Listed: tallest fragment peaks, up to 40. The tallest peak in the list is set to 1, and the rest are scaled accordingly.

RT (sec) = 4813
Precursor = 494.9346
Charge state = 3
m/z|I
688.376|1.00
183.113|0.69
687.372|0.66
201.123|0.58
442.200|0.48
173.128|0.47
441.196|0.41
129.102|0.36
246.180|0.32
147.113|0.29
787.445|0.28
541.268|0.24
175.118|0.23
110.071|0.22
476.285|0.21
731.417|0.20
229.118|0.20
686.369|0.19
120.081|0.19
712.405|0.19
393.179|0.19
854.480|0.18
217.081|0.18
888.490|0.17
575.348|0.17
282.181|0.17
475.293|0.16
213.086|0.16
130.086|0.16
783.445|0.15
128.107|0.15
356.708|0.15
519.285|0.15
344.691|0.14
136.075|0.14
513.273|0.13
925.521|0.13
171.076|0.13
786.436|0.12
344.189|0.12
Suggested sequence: TDLDLAAAHVTVTR [near certain]
Mods: none; Elemental formula: C63H107N19O22; Theoretical neutral mass: 1481.7838 Da; Error: -1.2 ppm; Order not shown by the fragments: T1-D2, L3-L5, T11-T13
Explained peaks:
| m/z | ion |
|---|---|
| 175.118 | y1 |
| 476.285 | y4 |
| 575.348 | y5 |
| 712.405 | y6 |
| 356.708 | y6++ |
| 783.445 | y7 |
| 854.480 | y8 |
| 925.521 | y9 |
| 217.081 | b2 |
| 110.071 | imm H |

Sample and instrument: The sample was taken from Sus scrofa domesticus. Enzymatic digestion was performed using trypsin. Data were collected with HCD fragmentation on Q Exactive HF.